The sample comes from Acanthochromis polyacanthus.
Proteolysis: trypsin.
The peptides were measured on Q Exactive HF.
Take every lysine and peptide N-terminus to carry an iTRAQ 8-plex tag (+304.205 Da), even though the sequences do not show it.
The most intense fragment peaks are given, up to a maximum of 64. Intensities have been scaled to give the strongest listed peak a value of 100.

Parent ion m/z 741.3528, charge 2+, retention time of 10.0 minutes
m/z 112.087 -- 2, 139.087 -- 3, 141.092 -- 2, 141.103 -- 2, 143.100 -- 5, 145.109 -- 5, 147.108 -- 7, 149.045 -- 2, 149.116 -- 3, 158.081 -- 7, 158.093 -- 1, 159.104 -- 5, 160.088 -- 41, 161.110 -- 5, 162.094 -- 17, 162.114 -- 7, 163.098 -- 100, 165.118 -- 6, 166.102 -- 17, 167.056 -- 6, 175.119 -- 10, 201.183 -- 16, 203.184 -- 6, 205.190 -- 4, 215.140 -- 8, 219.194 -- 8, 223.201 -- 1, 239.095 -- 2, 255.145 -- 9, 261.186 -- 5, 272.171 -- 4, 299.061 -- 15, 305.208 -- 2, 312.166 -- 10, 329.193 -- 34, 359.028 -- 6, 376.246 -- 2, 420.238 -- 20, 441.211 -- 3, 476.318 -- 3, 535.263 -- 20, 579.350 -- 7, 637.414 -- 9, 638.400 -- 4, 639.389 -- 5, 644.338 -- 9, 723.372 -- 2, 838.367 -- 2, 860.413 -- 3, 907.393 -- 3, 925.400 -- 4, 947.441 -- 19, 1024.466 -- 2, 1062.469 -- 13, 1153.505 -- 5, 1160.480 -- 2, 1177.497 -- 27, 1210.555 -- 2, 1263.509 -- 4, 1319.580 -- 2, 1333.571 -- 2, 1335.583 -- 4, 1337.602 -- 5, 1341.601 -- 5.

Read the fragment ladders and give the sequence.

In neutral form, the 2+ precursor at m/z 741.3528 has a mass of 1480.691 Da.

Starting from water plus a proton (19.018), the y series reads from the C-terminus:
y1 175.119: +156.101 = R
y2 272.171: +97.052 = P
y3 329.193: +57.022 = G
y ion 644.338: +315.145 = a stretch that the mass alone does not identify
y ion 860.413: +216.075 = a gap, perhaps C + L/I, or D + T, or E + S
y ion 947.441: +87.028 = S
y ion 1062.469: +115.028 = D
Interval from the last y ion to the full peptide (MH+): 419.23 = D with the terminal +304.21

In the b series, reading runs from the N-terminus and begins at a proton (1.007):
b1 420.238: +419.231 = D with the terminal +304.21
b2 535.263: +115.025 = D
b ion 838.367: +303.104 = a stretch that the mass alone does not identify
b ion 925.400: +87.033 = S
b ion 1024.466: +99.066 = V
b ion 1153.505: +129.039 = E
Going from the last b ion to the whole peptide (MH+ minus water): 310.18 = a stretch that the mass alone does not identify

These singly charged ions give only part of the sequence: DDS<216.075>SVEGPR.

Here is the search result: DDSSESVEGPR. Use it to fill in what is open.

216.075: SE, 216.075 by calculation
Calculated mass 1480.695 Da; observed 1480.691 Da.

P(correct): 0.99
Fragment ions: {"imm(R-NH3)": 112.087, "y1-NH3": 158.093, "y1": 175.119, "y2-NH3": 255.145, "y2": 272.171, "y3-NH3": 312.166, "y3": 329.193, "b1": 420.238, "y4-NH3": 441.211, "b2": 535.263, "y6": 644.338, "b5": 838.367, "y8": 860.413, "b6-H2O": 907.393, "b6": 925.400, "y9": 947.441, "b7": 1024.466, "y10": 1062.469, "b8": 1153.505, "b9": 1210.555}